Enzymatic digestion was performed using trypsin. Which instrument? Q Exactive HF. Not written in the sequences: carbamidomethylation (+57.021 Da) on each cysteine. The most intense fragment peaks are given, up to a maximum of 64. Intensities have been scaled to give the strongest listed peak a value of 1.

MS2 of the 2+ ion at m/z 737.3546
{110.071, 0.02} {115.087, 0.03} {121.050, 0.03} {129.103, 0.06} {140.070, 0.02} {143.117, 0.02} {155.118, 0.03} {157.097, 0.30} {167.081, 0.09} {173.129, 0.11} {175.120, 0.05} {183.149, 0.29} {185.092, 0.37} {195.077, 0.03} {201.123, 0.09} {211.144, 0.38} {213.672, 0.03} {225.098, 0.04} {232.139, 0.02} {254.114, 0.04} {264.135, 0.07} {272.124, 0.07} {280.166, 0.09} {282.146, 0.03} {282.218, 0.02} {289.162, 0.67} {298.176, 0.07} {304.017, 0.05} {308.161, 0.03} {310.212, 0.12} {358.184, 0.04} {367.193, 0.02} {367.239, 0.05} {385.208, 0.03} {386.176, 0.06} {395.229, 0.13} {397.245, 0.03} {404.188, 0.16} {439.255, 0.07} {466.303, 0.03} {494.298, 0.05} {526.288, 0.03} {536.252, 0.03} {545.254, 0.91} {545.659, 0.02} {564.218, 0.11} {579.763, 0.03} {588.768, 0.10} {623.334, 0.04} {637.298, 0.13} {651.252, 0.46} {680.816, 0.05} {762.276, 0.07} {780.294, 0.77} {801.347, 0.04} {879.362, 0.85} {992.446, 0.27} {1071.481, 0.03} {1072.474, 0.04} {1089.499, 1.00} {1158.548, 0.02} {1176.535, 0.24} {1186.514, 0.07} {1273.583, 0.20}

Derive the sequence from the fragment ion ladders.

Since the precursor at m/z 737.3546 has charge 2+, its neutral mass is 1472.695 Da.

In the y series, reading runs from the C-terminus and begins at water plus a proton (19.018):
y1 175.120: +156.102 = R
y2 232.139: +57.019 = G
y3 289.162: +57.023 = G
y4 404.188: +115.026 = tentatively D
y5 564.218: +160.030 = C(+57.02)
y6 651.252: +87.034 = S
y7 780.294: +129.042 = E
y8 879.362: +99.068 = V
y9 992.446: +113.084 = L/I
y10 1089.499: +97.053 = P
y11 1176.535: +87.036 = S
y12 1273.583: +97.048 = P
Taking the last y ion from MH+ leaves 200.12 = a gap, perhaps L/I + S, or T + V

b fragments, read from the N-terminus, starting with one proton (1.007):
b2 201.123: +200.116 = a gap, perhaps L/I + S, or T + V
b3 298.176: +97.053 = P
b4 385.208: +87.032 = S

Reading, N- to C-terminus: (200.116 Da)PSPLVESC(115.026 Da)GGR (unresolved stretches are given as masses). Mass does not tell L from I, so L stands for either.

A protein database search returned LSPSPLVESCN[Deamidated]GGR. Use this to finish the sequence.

200.116 Da is LS, whose residues add up to 200.116.
115.026 Da is N[Deamidated], whose residues add up to 115.027.
Total: 1472.693 Da calculated, 1472.695 Da from the precursor.

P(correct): 99%
Peak labels: 175.12 is y1; 232.14 is y2; 289.16 is y3; 404.19 is y4; 564.22 is y5; 651.25 is y6; 780.29 is y7; 879.36 is y8; 992.45 is y9; 1089.50 is y10; 545.25 is y10^2; 1176.54 is y11; 588.77 is y11^2; 1273.58 is y12; 637.30 is y12^2; 680.82 is y13^2; 201.12 is b2; 298.18 is b3; 385.21 is b4; 386.18 is y4-18; 1071.48 is y10-18; 1072.47 is y10-17; 536.25 is y10-18^2; 579.76 is y11-18^2; 280.17 is b3-18; 173.13 is a2; 157.10 is internal-SP-28; 167.08 is internal-SP-18; 183.15 is internal-PL-28; 185.09 is internal-SP; 211.14 is internal-PL; 254.11 is internal-SPS-18; 264.14 is internal-PSP-18; 272.12 is internal-SPS; 282.15 is internal-PSP; 310.21 is internal-PLV; 395.23 is internal-PSPL; 397.25 is internal-SPLV; 439.26 is internal-PLVE; 494.30 is internal-PSPLV; 526.29 is internal-PLVES